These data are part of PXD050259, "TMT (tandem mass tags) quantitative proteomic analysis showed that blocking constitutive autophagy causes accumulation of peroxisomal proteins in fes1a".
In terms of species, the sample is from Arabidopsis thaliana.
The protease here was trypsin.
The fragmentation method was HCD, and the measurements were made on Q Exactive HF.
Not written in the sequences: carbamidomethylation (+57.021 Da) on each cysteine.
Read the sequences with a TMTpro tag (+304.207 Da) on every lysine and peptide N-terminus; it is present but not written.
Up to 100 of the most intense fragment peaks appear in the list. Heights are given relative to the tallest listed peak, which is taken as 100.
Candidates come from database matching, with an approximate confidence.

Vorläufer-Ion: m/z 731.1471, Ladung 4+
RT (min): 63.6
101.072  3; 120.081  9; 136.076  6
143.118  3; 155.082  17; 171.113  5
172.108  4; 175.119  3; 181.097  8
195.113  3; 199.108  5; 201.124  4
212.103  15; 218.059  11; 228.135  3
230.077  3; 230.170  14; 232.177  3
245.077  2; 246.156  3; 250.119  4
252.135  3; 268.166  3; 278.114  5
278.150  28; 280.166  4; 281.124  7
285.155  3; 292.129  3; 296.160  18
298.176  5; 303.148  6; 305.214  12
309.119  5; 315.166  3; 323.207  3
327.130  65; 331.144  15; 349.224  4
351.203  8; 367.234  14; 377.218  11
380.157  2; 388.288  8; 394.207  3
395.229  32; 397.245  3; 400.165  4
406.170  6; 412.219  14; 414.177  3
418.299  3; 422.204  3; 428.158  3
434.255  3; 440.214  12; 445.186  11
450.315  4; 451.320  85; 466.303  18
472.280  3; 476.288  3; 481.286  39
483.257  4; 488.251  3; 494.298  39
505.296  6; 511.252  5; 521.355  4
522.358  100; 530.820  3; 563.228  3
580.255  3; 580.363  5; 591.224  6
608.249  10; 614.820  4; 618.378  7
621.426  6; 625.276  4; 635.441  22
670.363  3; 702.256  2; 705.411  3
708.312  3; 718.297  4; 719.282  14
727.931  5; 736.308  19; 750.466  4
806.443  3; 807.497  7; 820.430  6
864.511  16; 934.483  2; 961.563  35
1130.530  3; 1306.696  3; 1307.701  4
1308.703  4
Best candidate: EALSDGGNSDKNIDEFVAK
P(correct): 99%
Next best: none
Formula: C108[13C]21H208N26[15N]6O43
Monoisotopic mass: 2920.5600 Da
Bonds covered: 9 of 18
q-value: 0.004
Neutral mass: 2920.559 Da
What each peak is: 120.081: imm. F, 230.077: internal DGG, 305.214: cleaved tag, 434.255: b1+, 451.320: y1+, 505.296: b2+, 522.358: y2+, 618.378: b3+, 621.426: y3+, 705.411: b4+, 820.430: b5+, 934.483: b7+